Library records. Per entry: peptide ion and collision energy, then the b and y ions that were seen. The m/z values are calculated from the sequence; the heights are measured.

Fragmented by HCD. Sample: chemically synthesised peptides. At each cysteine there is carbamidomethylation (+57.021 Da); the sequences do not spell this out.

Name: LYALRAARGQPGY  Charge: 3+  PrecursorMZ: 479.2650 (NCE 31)
mz: 182.081, i: 18.0, assignment: y1
mz: 277.155, i: 4.0, assignment: b2
mz: 336.155, i: 9.0, assignment: y3
mz: 486.791, i: 2.0, assignment: b9^2
mz: 544.802, i: 5.0, assignment: y10^2
mz: 550.820, i: 36.0, assignment: b10^2
mz: 580.320, i: 100.0, assignment: y11^2
mz: 627.857, i: 32.0, assignment: b12^2
mz: 661.852, i: 82.0, assignment: y12^2
mz: 819.411, i: 1.0, assignment: y8

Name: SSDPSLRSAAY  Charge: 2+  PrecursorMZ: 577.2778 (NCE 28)
mz: 175.071, i: 14.0, assignment: b2
mz: 182.081, i: 39.0, assignment: y1
mz: 253.118, i: 18.0, assignment: y2
mz: 290.098, i: 18.0, assignment: b3
mz: 387.151, i: 2.0, assignment: b4
mz: 411.187, i: 1.0, assignment: y4
mz: 432.732, i: 100.0, assignment: y8^2
mz: 451.222, i: 5.0, assignment: b9^2
mz: 486.741, i: 9.0, assignment: b10^2
mz: 490.246, i: 14.0, assignment: y9^2
mz: 567.289, i: 10.0, assignment: y5
mz: 587.267, i: 1.0, assignment: b6
mz: 680.373, i: 8.0, assignment: y6
mz: 743.368, i: 4.0, assignment: b7
mz: 767.405, i: 21.0, assignment: y7
mz: 830.400, i: 2.0, assignment: b8
mz: 864.457, i: 95.0, assignment: y8
mz: 901.437, i: 17.0, assignment: b9
mz: 972.474, i: 24.0, assignment: b10
mz: 979.484, i: 23.0, assignment: y9
mz: 1066.516, i: 2.0, assignment: y10

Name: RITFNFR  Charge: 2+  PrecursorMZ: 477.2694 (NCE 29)
mz: 175.119, i: 94.0, assignment: y1
mz: 270.192, i: 15.0, assignment: b2
mz: 322.187, i: 14.0, assignment: y2
mz: 371.240, i: 29.0, assignment: b3
mz: 436.230, i: 9.0, assignment: y3
mz: 518.309, i: 29.0, assignment: b4
mz: 583.299, i: 18.0, assignment: y4
mz: 632.352, i: 93.0, assignment: b5
mz: 684.346, i: 100.0, assignment: y5
mz: 779.420, i: 42.0, assignment: b6
mz: 797.430, i: 99.0, assignment: y6

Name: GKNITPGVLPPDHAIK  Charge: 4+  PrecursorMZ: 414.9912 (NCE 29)
mz: 147.113, i: 19.0, assignment: y1
mz: 186.124, i: 15.0, assignment: b2
mz: 234.650, i: 12.0, assignment: y4^2
mz: 257.653, i: 16.0, assignment: b5^2
mz: 259.813, i: 2.0, assignment: y7^3
mz: 260.197, i: 6.0, assignment: y2
mz: 300.167, i: 12.0, assignment: b3
mz: 331.234, i: 6.0, assignment: y3
mz: 340.690, i: 10.0, assignment: y6^2
mz: 381.889, i: 20.0, assignment: y11^3
mz: 384.224, i: 2.0, assignment: b8^2
mz: 389.216, i: 71.0, assignment: y7^2
mz: 413.251, i: 20.0, assignment: b4
mz: 445.758, i: 4.0, assignment: y8^2
mz: 468.293, i: 19.0, assignment: y4
mz: 514.298, i: 8.0, assignment: b5
mz: 572.330, i: 2.0, assignment: y11^2
mz: 583.320, i: 10.0, assignment: y5
mz: 668.373, i: 6.0, assignment: b7
mz: 680.373, i: 51.0, assignment: y6
mz: 767.441, i: 5.0, assignment: b8
mz: 777.425, i: 100.0, assignment: y7
mz: 890.509, i: 11.0, assignment: y8
mz: 1046.599, i: 5.0, assignment: y10

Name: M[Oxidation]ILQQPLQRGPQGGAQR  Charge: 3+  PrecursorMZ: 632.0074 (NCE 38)
mz: 175.119, i: 26.0, assignment: y1
mz: 261.127, i: 29.0, assignment: b2
mz: 303.178, i: 2.0, assignment: y2
mz: 357.188, i: 2.0, assignment: y7^2
mz: 374.211, i: 30.0, assignment: b3
mz: 431.236, i: 2.0, assignment: y4
mz: 463.749, i: 5.0, assignment: y9^2
mz: 488.258, i: 10.0, assignment: y5
mz: 502.269, i: 2.0, assignment: b4
mz: 527.779, i: 6.0, assignment: y10^2
mz: 584.321, i: 7.0, assignment: y11^2
mz: 616.316, i: 4.0, assignment: y6
mz: 632.847, i: 100.0, assignment: y12^2
mz: 696.876, i: 27.0, assignment: y13^2
mz: 713.369, i: 11.0, assignment: y7
mz: 760.904, i: 47.0, assignment: y14^2
mz: 770.390, i: 28.0, assignment: y8
mz: 817.448, i: 61.0, assignment: y15^2
mz: 873.990, i: 5.0, assignment: y16^2
mz: 1264.687, i: 2.0, assignment: y12

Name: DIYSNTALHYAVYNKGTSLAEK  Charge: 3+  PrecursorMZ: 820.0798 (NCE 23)
mz: 229.118, i: 33.3, assignment: b2
mz: 392.182, i: 11.1, assignment: b3
mz: 705.378, i: 11.1, assignment: y7
mz: 790.907, i: 11.1, assignment: y14^2
mz: 847.449, i: 11.1, assignment: y15^2
mz: 882.968, i: 22.2, assignment: y16^2
mz: 933.491, i: 22.2, assignment: y17^2
mz: 990.513, i: 33.3, assignment: y18^2
mz: 1034.029, i: 88.9, assignment: y19^2
mz: 1115.561, i: 100.0, assignment: y20^2

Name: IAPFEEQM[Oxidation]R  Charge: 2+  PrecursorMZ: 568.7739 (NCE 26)
mz: 185.128, i: 4.0, assignment: b2
mz: 450.213, i: 1.0, assignment: y3
mz: 476.713, i: 100.0, assignment: y7^2
mz: 512.232, i: 7.0, assignment: y8^2
mz: 579.255, i: 3.0, assignment: y4
mz: 708.298, i: 8.0, assignment: y5
mz: 855.367, i: 5.0, assignment: y6
mz: 952.419, i: 10.0, assignment: y7